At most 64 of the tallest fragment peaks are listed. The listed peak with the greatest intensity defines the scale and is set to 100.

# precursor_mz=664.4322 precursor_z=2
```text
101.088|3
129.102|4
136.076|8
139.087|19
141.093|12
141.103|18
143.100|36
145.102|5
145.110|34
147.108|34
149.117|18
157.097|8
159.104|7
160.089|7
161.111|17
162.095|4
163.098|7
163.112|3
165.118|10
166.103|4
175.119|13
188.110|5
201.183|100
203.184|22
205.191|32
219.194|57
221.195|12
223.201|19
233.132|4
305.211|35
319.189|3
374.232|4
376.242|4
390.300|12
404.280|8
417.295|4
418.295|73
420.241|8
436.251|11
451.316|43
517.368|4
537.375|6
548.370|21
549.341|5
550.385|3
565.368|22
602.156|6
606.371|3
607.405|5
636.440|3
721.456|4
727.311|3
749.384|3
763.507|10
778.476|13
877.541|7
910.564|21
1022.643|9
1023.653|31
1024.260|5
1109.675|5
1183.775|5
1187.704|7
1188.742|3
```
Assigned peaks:
305.211: tag ion
390.300: a1
418.295: b1
451.316: y1
537.375: a2
550.385: y2
565.368: b2
607.405: y3
636.440: a3
721.456: b4
763.507: y5
778.476: b5
877.541: b6
910.564: y6
Possible identities: {"[+304.2054]-IFVGGVK[+304.2054]": "95%"}
PTMs: an iTRAQ 8-plex tag on the N-terminus and an iTRAQ 8-plex tag on K7 | Molecular formula: C49[13C]14H106N14[15N]2O14 | Calculated monoisotopic mass: 1326.8485 Da | Share of listed intensity explained: 28% | Protein: Heteroous nuclear ribonucleoprotein A0 (A0A3Q1ECW1) | Residues: 106-112 | Observed mass: 1326.850 Da

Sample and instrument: Derived from Acanthochromis polyacanthus. Proteins were subjected to digestion with trypsin. Acquisition was done on Q Exactive HF.